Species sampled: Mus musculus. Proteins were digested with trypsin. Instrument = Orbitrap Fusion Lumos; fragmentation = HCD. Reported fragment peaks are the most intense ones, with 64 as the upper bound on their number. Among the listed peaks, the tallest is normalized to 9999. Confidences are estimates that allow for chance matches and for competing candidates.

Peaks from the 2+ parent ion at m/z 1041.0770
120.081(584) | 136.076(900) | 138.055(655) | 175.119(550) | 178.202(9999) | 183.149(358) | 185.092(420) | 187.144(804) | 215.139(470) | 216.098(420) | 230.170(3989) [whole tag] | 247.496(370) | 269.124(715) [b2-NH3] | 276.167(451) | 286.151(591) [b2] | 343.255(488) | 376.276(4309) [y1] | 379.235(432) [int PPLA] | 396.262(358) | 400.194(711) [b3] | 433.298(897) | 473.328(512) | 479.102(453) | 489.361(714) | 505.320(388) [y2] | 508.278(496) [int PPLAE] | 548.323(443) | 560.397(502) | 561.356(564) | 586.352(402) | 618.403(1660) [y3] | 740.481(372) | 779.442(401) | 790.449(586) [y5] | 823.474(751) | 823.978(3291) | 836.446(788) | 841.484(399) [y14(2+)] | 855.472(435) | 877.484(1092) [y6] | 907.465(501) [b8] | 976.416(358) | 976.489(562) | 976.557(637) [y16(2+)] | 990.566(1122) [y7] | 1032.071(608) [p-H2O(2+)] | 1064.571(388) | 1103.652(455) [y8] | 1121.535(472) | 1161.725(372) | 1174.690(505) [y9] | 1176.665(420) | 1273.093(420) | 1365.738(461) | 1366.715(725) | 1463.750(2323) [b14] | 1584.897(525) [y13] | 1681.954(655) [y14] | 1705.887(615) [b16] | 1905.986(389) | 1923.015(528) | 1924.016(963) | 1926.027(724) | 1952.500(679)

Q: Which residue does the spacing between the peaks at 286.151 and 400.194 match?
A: That is a gap of 114.043, so it matches asparagine (N) (residue mass 114.043).

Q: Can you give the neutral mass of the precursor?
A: By the relation M = (m/z − 1.00728) × 2, M is 2080.139 Da.

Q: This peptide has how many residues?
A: 17 residues.

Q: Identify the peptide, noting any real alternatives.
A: {"ERNPPLAEALLSGDLEK[+229.1629]": "99%"}

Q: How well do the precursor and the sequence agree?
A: m/z (calc) = 1041.0756; error = +1.3 ppm.